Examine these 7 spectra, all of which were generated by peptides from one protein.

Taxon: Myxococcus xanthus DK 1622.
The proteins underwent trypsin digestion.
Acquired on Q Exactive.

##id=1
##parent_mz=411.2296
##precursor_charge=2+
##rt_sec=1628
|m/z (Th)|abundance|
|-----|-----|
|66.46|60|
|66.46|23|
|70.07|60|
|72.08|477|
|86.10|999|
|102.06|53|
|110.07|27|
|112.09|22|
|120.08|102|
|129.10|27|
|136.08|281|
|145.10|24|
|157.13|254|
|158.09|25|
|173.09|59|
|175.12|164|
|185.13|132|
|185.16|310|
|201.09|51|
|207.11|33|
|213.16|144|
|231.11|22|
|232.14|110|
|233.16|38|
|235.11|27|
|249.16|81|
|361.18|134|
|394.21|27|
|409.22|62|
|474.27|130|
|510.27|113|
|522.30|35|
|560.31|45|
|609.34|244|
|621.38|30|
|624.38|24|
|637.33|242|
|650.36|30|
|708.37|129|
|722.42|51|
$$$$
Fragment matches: 175.12 (y1+) | 232.14 (y2+) | 361.18 (y3+) | 474.27 (y4+) | 637.33 (y5+) | 708.37 (y6+) | 185.13 (b2+) | 158.09 (y1-NH3+) | 157.13 (a2+) | 207.11 (internal AY-CO) | 235.11 (internal AY) | 86.10 (imm. L/I) | 102.06 (imm. E) | 112.09 (imm. R-NH3) | 136.08 (imm. Y)
Sequence: LAYIEGR
How sure: 99%
Likely co-fragmented peptide: VLVTYAR, 2+, precursor 411.25. Ions: 213.16 (b2+) | 409.22 (y3+) | 510.27 (y4+) | 609.34 (y5+) | 722.42 (y6+)

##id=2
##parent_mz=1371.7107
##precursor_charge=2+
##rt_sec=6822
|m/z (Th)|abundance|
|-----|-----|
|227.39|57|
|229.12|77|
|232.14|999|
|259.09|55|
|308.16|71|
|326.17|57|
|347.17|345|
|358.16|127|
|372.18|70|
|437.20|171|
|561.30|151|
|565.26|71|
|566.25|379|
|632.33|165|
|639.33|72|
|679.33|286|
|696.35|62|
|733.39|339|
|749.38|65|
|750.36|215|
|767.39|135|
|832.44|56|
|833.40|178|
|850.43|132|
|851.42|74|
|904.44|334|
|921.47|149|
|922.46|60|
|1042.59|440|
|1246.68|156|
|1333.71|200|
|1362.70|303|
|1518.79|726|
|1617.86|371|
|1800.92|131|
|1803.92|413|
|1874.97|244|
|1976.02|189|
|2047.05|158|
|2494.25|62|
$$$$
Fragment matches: 232.14 (y2+) | 347.17 (y3+) | 561.30 (y5+) | 632.33 (y6+) | 733.39 (y7+) | 832.44 (y8+) | 1042.59 (y10+) | 1246.68 (y12+) | 1333.71 (y13+) | 1518.79 (y15+) | 1617.86 (y16+) | 1803.92 (y17+) | 1874.97 (y18+) | 1976.02 (y19+) | 2047.05 (y20+) | 696.35 (b6+) | 767.39 (b7+) | 308.16 (b3-NH3+) | 437.20 (b4-NH3+) | 565.26 (b5-H2O+) | 566.25 (b5-NH3+) | 679.33 (b6-NH3+) | 749.38 (b7-H2O+) | 750.36 (b7-NH3+) | 850.43 (b8-H2O+) | 851.42 (b8-NH3+) | 921.47 (b9-H2O+) | 2494.25 (b24-NH3+) | 1362.70 (parent-H2O++) | 229.12 (internal VE) | 259.09 (internal EE) | 326.17 (internal PVE) | 358.16 (internal VEE) | 372.18 (internal EEL) | 639.33 (internal PVEELA)
Sequence: QPVEELATAWVGQSGFPLVTATLDGR
How sure: 99%

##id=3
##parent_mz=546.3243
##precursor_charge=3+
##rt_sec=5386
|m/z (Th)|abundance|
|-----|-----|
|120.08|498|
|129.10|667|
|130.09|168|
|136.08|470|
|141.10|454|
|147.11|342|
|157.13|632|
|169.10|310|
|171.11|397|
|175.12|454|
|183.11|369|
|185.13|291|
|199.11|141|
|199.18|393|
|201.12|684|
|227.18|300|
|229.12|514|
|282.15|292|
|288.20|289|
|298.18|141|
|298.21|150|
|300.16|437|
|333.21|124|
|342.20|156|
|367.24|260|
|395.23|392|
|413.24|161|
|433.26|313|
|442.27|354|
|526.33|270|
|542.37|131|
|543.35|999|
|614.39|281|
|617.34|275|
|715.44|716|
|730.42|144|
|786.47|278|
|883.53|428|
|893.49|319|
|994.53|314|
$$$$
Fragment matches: 147.11 (y1+) | 333.21 (y3+) | 543.35 (y5+) | 614.39 (y6+) | 715.44 (y7+) | 786.47 (y8+) | 883.53 (y9+) | 442.27 (y9++) | 229.12 (b2+) | 300.16 (b3+) | 413.24 (b4+) | 526.33 (b5+) | 129.10 (y1-H2O+) | 130.09 (y1-NH3+) | 433.26 (y9-H2O++) | 282.15 (b3-H2O+) | 395.23 (b4-H2O+) | 201.12 (a2+) | 141.10 (internal PA-CO) | 157.13 (internal AL-CO) | 169.10 (internal PA) | 171.11 (internal VA) | 185.13 (internal AL) | 199.18 (internal LL-CO) | 227.18 (internal LL) | 298.18 (internal PLS) | 298.21 (internal ALL) | 342.20 (internal LLD)
Sequence: EVALLLDPATAPLSVK
How sure: 99%

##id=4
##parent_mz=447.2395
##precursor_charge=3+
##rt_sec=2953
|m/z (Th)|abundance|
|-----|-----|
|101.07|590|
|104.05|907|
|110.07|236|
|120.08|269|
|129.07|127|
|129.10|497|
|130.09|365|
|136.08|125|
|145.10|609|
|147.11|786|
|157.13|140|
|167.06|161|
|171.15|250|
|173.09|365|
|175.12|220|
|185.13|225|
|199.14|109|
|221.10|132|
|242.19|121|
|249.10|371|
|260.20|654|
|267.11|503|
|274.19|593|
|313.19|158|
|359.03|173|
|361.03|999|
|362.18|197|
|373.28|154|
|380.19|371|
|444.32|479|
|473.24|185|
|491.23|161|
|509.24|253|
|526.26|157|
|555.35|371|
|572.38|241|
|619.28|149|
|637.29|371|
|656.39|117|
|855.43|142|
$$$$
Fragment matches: 147.11 (y1+) | 260.20 (y2+) | 373.28 (y3+) | 444.32 (y4+) | 572.38 (y5+) | 267.11 (b2+) | 380.19 (b3+) | 509.24 (b4+) | 637.29 (b5+) | 129.10 (y1-H2O+) | 130.09 (y1-NH3+) | 242.19 (y2-H2O+) | 555.35 (y5-NH3+) | 249.10 (b2-H2O+) | 362.18 (b3-H2O+) | 491.23 (b4-H2O+) | 619.28 (b5-H2O+) | 157.13 (internal AL-CO) | 185.13 (internal AL) | 313.19 (internal QAL) | 101.07 (imm. Q) | 104.05 (imm. M) | 110.07 (imm. H)
Sequence: EHLEQMQALLK
How sure: 99%

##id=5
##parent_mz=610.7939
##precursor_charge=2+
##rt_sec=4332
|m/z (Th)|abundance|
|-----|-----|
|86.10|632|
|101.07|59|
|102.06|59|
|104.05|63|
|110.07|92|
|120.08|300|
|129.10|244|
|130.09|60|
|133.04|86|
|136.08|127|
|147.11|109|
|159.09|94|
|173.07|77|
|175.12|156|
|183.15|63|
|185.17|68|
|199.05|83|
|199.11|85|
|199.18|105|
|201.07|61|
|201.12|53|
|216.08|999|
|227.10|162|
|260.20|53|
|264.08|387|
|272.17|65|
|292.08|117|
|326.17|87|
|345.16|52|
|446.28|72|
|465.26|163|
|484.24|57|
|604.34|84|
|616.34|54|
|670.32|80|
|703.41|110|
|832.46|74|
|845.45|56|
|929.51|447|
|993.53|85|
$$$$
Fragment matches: 147.11 (y1+) | 260.20 (y2+) | 446.28 (y3+) | 604.34 (y5+) | 703.41 (y6+) | 832.46 (y7+) | 929.51 (y8+) | 465.26 (y8++) | 292.08 (b2+) | 129.10 (y1-H2O+) | 130.09 (y1-NH3+) | 133.04 (a1+) | 264.08 (a2+) | 199.11 (internal PE-CO) | 227.10 (internal PE) | 326.17 (internal PEV) | 345.16 (internal SAW) | 484.24 (internal PEVSA) | 670.32 (internal PEVSAW) | 86.10 (imm. L/I) | 102.06 (imm. E) | 104.05 (imm. M) | 159.09 (imm. W)
Sequence: C[Carbamidomethyl]MPEVSAWLK
How sure: 99%

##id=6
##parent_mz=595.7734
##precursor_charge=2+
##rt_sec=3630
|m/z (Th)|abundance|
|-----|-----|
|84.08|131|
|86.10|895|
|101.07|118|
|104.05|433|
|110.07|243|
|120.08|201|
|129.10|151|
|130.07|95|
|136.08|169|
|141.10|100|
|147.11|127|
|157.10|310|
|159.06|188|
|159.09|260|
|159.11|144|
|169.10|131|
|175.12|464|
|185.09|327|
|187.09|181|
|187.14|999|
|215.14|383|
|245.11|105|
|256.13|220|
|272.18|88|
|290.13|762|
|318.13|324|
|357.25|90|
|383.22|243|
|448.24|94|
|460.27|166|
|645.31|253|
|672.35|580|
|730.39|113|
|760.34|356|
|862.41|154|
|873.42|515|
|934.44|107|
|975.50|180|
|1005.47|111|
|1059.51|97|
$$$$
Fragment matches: 175.12 (y1+) | 383.22 (y3+) | 645.31 (y5+) | 760.34 (y6+) | 873.42 (y7+) | 1059.51 (y8+) | 318.13 (b2+) | 290.13 (a2+) | 86.10 (imm. L/I) | 104.05 (imm. M) | 110.07 (imm. H) | 120.08 (imm. F) | 159.09 (imm. W)
Sequence: MWLDFDAHR
How sure: 99%
Likely co-fragmented peptide: SPAFDPDWVR, 2+, precursor 595.29. Ions: 185.09 (b2+) | 256.13 (b3+) | 460.27 (y3+) | 672.35 (y5+) | 934.44 (y7+) | 1005.47 (y8+)

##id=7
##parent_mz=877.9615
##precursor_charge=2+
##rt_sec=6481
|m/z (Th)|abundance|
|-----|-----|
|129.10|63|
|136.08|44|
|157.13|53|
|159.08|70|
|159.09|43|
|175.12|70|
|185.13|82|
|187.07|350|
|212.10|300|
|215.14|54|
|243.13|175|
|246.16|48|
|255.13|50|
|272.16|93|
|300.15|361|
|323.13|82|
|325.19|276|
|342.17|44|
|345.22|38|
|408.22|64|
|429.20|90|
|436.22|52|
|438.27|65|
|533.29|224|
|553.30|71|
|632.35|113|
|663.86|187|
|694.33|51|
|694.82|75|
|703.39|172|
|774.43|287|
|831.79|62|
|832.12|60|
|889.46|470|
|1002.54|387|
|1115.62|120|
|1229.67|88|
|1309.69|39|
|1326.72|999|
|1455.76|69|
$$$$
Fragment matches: 175.12 (y1+) | 246.16 (y2+) | 345.22 (y3+) | 533.29 (y5+) | 632.35 (y6+) | 703.39 (y7+) | 774.43 (y8+) | 889.46 (y9+) | 1002.54 (y10+) | 1115.62 (y11+) | 1229.67 (y12+) | 1326.72 (y13+) | 663.86 (y13++) | 1455.76 (y14+) | 187.07 (b2+) | 300.15 (b3+) | 429.20 (b4+) | 1309.69 (y13-NH3+) | 159.08 (a2+) | 272.16 (a3+) | 157.13 (internal AL-CO) | 185.13 (internal AL) | 212.10 (internal PN) | 215.14 (internal LE-CO) | 243.13 (internal LE) | 325.19 (internal PNL) | 438.27 (internal PNLL) | 553.30 (internal PNLLD)
Sequence: DALEPNLLDAAVGMVAR
How sure: 99%

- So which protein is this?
  Aminopeptidase (MXAN_6822, Q1CXD4).

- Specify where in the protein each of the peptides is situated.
  EVALLLDPATAPLSVK (273-288), MWLDFDAHR (340-348), QPVEELATAWVGQSGFPLVTATLDGR (432-457), LAYIEGR (595-601), DALEPNLLDAAVGMVAR (675-691), EHLEQMQALLK (800-810), CMPEVSAWLK (838-847).

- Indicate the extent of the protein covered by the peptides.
  In residues: 96 of 850, or 11%.